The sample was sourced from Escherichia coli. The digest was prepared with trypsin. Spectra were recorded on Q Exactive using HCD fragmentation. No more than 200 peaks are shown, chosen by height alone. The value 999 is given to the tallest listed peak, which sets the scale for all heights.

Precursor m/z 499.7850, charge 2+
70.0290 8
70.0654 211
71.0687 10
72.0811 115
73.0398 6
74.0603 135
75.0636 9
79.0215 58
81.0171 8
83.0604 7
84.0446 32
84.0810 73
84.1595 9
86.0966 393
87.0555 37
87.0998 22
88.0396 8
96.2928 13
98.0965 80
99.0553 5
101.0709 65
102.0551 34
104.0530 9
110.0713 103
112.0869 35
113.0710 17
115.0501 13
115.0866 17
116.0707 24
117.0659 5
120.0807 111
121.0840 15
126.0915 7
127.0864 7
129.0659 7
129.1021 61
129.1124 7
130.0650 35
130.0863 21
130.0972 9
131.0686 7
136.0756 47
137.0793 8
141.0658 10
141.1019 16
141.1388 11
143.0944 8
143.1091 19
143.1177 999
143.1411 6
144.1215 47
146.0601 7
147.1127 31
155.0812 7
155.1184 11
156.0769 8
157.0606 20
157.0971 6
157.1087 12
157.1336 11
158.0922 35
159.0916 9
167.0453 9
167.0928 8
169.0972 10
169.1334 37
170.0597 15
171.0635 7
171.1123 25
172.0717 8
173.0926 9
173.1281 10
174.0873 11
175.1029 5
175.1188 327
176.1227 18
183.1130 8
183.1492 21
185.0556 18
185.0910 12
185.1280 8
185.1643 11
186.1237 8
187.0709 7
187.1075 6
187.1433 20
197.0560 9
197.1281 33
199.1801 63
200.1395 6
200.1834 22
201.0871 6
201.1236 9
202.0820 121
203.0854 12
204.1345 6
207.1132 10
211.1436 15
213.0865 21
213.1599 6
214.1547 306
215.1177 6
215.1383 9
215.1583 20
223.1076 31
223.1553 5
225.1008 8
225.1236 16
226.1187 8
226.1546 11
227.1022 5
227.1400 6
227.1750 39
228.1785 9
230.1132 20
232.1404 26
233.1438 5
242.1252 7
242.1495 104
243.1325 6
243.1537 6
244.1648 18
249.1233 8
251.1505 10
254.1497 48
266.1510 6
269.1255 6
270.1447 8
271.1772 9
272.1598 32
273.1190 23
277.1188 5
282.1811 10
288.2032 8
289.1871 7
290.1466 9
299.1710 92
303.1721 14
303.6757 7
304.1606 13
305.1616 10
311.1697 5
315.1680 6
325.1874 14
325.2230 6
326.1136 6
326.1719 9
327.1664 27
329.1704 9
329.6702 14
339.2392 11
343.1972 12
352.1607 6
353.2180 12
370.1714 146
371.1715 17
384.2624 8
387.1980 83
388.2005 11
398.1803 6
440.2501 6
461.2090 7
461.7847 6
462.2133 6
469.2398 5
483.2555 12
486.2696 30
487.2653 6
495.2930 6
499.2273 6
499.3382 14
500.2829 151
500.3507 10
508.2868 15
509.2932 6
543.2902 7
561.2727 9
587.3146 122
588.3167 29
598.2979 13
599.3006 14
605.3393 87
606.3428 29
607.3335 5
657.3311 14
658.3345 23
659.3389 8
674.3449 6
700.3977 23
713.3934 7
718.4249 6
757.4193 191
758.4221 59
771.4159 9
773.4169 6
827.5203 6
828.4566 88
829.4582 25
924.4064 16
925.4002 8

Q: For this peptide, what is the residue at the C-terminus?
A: It is arginine (R).

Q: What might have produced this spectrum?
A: (cam)-LAGITVPDR
Estimated probability: 85%

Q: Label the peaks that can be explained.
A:
70.0654,imm(P)
71.0687,imm(P) isotope
72.0811,imm(V)
74.0603,imm(T)
75.0636,imm(T) isotope
86.0966,imm(L/I)
87.0998,imm(L/I) isotope
88.0396,imm(D)
101.0709,int(AG-CO)
112.0869,imm(R-NH3)
129.0659,int(AG)
129.1124,imm(R)
143.1177,a1
144.1215,a1 isotope
157.1087,y1-H2O
158.0922,y1-NH3
169.1334,int(VP-CO)
171.1123,b1
173.1281,int(TV-CO)
175.1188,y1
176.1227,y1 isotope
183.1130,int(TV-H2O)
185.0910,int(PD-CO)
187.1433,int(IT-CO)
197.1281,int(VP)
201.1236,int(TV)
213.0865,int(PD)
214.1547,a2
215.1383,int(IT)
215.1583,a2 isotope
242.1495,b2
243.1537,b2 isotope
254.1497,int(GIT-H2O)
271.1772,a3
272.1598,int(GIT)
273.1190,y2-NH3
290.1466,y2
299.1710,b3
343.1972,int(AGIT)
370.1714,y3-NH3
371.1715,y3-NH3 isotope
387.1980,y3
388.2005,y3 isotope
469.2398,y4-NH3
486.2696,y4
495.2930,b5-H2O
587.3146,y5
588.3167,y5 isotope
700.3977,y6
757.4193,y7
758.4221,y7 isotope
828.4566,y8
829.4582,y8 isotope